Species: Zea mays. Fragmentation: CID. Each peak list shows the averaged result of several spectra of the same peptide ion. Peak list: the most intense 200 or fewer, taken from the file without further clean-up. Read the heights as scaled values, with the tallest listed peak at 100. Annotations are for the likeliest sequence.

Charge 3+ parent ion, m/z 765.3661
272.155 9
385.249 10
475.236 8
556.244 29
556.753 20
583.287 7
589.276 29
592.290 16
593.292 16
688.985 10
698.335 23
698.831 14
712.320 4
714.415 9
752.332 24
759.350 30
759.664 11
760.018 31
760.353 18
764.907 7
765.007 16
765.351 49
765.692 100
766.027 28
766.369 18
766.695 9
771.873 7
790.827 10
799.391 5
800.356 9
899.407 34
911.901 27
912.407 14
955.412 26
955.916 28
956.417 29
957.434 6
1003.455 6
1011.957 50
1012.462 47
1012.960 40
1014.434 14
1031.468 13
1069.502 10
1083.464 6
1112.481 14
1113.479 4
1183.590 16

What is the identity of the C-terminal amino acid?
R (arginine).

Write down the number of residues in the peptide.
It contains 19 residues.

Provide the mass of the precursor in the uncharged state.
2293.076 Da. Working: subtract the proton mass 1.00728 from the m/z, then multiply by 3.

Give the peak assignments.
- y3, 475.236
- y4, 589.276
- y5, 752.332
- y6, 899.407
- y7, 1014.434
- y8(2+), 556.244
- y12(2+), 790.827
- y14(2+), 911.901
- y15(2+), 955.412
- y16(2+), 1011.957
- b3, 272.155
- b4, 385.249
- b7, 714.415
- b11, 1183.590
- b11(2+), 592.290
- b13(2+), 698.335
- b14(2+), 771.873
- b17(2+), 1003.455
- b11-H2O(2+), 583.287
- precursor-H2O(3+), 759.350
- precursor(3+), 765.351
- y8(2+)+i, 556.753
- b13(2+)+i, 698.831
- precursor(3+)+i, 765.692
- precursor(3+)+2i, 766.027
- precursor(3+)+3i, 766.369
- y14(2+)+i, 912.407
- y15(2+)+i, 955.916
- y15(2+)+2i, 956.417
- y16(2+)+i, 1012.462
- y16(2+)+2i, 1012.960

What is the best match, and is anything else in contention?
TGILSNKPEENPDFYNWNR (almost certain)

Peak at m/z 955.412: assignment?
The ion at m/z 955.412 is y15(2+), corresponding to the last 15 residues (SNKPEENPDFYNWNR), charge 2+.

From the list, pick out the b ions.
b3, b4, b7, b11, b13, b14 and b17.

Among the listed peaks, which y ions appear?
y3, y4, y5, y6, y7, y8, y12, y14, y15 and y16.